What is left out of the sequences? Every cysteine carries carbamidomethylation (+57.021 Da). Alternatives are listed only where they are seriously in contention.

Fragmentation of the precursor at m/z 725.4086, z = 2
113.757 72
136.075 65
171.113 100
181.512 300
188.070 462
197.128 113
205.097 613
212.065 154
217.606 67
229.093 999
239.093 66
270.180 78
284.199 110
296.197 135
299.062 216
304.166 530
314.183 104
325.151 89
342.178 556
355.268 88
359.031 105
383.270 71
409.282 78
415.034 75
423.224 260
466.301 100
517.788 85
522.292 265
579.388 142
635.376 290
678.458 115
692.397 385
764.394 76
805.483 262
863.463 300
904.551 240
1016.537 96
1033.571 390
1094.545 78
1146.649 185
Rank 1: NNIPEPVVIGIVW
Probability: 0.99
Modifications: none | Formula: C69H108N16O18 | Calculated mass: 1448.8028 Da | Precursor mass error: -0.1 ppm | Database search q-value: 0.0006 | Taxon: Homo sapiens | Peptide ends: one end was not made by the enzyme | Order not fixed by the main ion series: P4-V7, I9-G10
Identified fragments:
* 205.097 = y1
* 304.166 = y2
* 229.093 = b2
* 342.178 = b3
* 764.394 = b7
* 863.463 = b8
* 1033.571 = b10
* 1146.649 = b11
* 212.065 = b2-NH3
* 325.151 = b3-NH3
* 1016.537 = b10-NH3
* 314.183 = a3
* 171.113 = IG internal
* 197.128 = PV internal
* 270.180 = VIG internal
* 284.199 = IGI internal
* 296.197 = PVV internal
* 409.282 = PVVI internal
* 423.224 = PEPV internal
* 466.301 = PVVIG internal
* 522.292 = PEPVV internal
* 579.388 = PVVIGI internal
* 635.376 = PEPVVI internal

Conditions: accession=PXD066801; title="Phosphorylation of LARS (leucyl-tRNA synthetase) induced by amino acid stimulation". organism=Homo sapiens. Conditions of this sample: strain: HEK293T; material: cells; genotype: overexpression of FLAG-tagged LARS; extract: anti-FLAG affinity purification, in-gel digest of LARS band. For digestion, trypsin was used. Spectra from Orbitrap Eclipse.